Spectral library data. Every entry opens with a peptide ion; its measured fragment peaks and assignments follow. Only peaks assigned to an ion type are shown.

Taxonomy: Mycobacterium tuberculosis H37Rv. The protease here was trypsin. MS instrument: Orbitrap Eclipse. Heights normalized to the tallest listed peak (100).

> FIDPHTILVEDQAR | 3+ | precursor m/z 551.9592
1044.571, 62 (y9); 1026.560, 20 (y9-H2O); 943.522, 38 (y8); 937.519, 10 (b8); 830.438, 58 (y7)
824.432, 8 (b7); 806.426, 7 (b7-H2O); 717.356, 57 (y6); 711.346, 9 (b6); 639.846, 30 (y11++)
630.840, 33 (y11-H2O++); 618.287, 55 (y5); 600.271, 8 (y5-H2O); 591.319, 30 (y10++); 582.314, 39 (y10-H2O++)
489.243, 28 (y4); 449.251, 7 (int. PHTI); 376.186, 8 (b3); 374.215, 33 (y3); 350.147, 9 (int. DPH)
336.168, 10 (int. PHT); 318.156, 7 (int. PHT-H2O); 261.161, 12 (b2); 239.114, 12 (int. HT); 235.119, 62 (int. PH)
233.165, 85 (a2); 207.124, 7 (int. PH-CO); 175.119, 16 (y1); 120.081, 100 (immonium F); 110.071, 15 (immonium H)
P(correct): 0.99

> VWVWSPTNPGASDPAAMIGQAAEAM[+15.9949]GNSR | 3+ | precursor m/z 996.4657
1220.574, 25 (y12); 1107.491, 100 (y11); 1050.474, 31 (y10); 1043.487, 77 (y11-CH4SO); 970.478, 27 (b8)
922.407, 56 (y9); 858.405, 28 (y9-CH4SO); 851.370, 74 (y8); 787.372, 51 (y16-NH3++); 780.341, 37 (y7)
716.333, 24 (y7-CH4SO); 667.309, 43 (y13-H2O++); 658.342, 23 (b5); 651.290, 50 (y6); 580.255, 23 (y5)
433.217, 36 (y4); 428.179, 63 (int. PGASD); 385.224, 36 (b3); 286.155, 83 (b2); 240.135, 23 (int. PAA)
175.119, 21 (y1); 169.097, 19 (int. PA); 159.091, 33 (immonium W)
P(correct): 0.99